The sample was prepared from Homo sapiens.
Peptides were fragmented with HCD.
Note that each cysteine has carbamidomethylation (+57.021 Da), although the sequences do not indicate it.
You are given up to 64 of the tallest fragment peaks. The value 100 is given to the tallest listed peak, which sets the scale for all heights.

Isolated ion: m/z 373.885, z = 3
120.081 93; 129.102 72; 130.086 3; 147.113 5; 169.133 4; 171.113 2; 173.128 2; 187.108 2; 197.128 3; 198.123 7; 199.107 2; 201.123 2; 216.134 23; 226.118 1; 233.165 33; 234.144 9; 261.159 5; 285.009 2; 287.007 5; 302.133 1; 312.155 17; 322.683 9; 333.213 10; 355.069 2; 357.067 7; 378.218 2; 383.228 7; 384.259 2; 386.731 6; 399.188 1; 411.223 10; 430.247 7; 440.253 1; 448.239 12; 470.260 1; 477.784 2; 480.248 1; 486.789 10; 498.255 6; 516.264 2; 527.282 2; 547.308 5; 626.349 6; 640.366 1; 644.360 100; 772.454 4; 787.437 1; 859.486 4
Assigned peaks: y1+ = 147.11 | y2+ = 234.14 | y3+ = 333.21 | y4+ = 448.24 | y5+ = 547.31 | y6+ = 644.36 | y6++ = 322.68 | y7+ = 772.45 | y7++ = 386.73 | y8+ = 859.49 | y8++ = 430.25 | y9++ = 486.79 | b2+ = 261.16 | b7+ = 787.44 | y1-H2O+ = 129.10 | y1-NH3+ = 130.09 | y2-H2O+ = 216.13 | y6-H2O+ = 626.35 | y7-NH3++ = 378.22 | y9-H2O++ = 477.78 | a2+ = 233.17 | internal PV-CO = 169.13 | internal LS-CO = 173.13 | internal VS = 187.11 | internal PV = 197.13 | internal LS = 201.12 | internal DVS = 302.13 | internal PVD = 312.16 | internal PVDV = 411.22 | internal KPVD = 440.25 | internal PVDVS = 498.26 | imm F = 120.08
Proposed sequence: FLSKPVDVSK
Conf.: 99%
Competing matches: none close
Modifications: none; Elemental formula: C52H86N12O15; Backbone bonds with an ion: 9 of 9; Neutral mass: 1118.633 Da